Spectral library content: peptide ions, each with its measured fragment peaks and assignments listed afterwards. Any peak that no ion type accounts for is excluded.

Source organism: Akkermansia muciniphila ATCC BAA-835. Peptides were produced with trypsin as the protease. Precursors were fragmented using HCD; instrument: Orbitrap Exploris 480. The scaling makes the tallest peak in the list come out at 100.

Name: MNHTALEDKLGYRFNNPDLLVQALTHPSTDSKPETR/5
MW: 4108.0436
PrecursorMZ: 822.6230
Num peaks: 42
104.05 8 imm. M
110.07 56 imm. H
175.12 11 y1
276.17 19 y2
359.20 18 y6^2
383.15 16 b3
484.20 8 b4
502.26 42 y4
556.62 10 y15^3
559.28 31 y10^2
589.64 23 y16^3
627.81 19 y11^2
678.33 22 y12^2
706.33 64 b18^3
717.39 15 y6
734.87 37 y13^2
735.72 9 y20^3
744.03 42 b19^3
770.39 78 y14^2
781.73 21 b20^3
797.36 8 b7
819.02 14 precursor-18^5
819.22 59 precursor-18^5 M+1
819.42 76 precursor-18^5 M+2
819.62 62 precursor-18^5 M+3
825.42 24 y15-18^2
825.91 64 y15-17^2
834.42 100 y15^2
883.96 96 y16^2
940.50 44 y17^2
952.97 23 b16^2
988.52 9 y18-17^2
997.04 17 y18^2
1023.87 10 y27^3
1059.00 50 b18^2
1115.55 54 b19^2
1117.55 71 y10
1163.58 13 b20-17^2
1172.09 41 b20^2
1172.59 65 b20^2 M+1
1221.61 13 b21^2
1254.62 9 y11
Conf.: 90%

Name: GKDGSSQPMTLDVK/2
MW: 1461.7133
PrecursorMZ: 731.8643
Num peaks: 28
101.07 11 imm. Q
129.10 100 y1-18
130.09 9 y1-17
147.11 32 y1
186.12 31 b2
246.18 41 y2
283.14 12 b3-18
301.15 18 b3
361.21 16 y3
427.19 9 b5-18
445.20 7 b5
474.29 8 y4
558.26 26 internal PMTLD
575.34 12 y5
642.29 8 b7-18
657.33 8 internal PMTLDV
660.30 36 b7
703.37 12 y13^2
722.86 33 precursor-18^2
803.43 95 y7
888.40 8 b9
914.47 8 y8-17
1018.52 25 y9
1105.54 8 y10
1162.57 24 y11
1217.55 39 b12
1277.61 49 y12
1316.60 8 b13
Conf.: 99%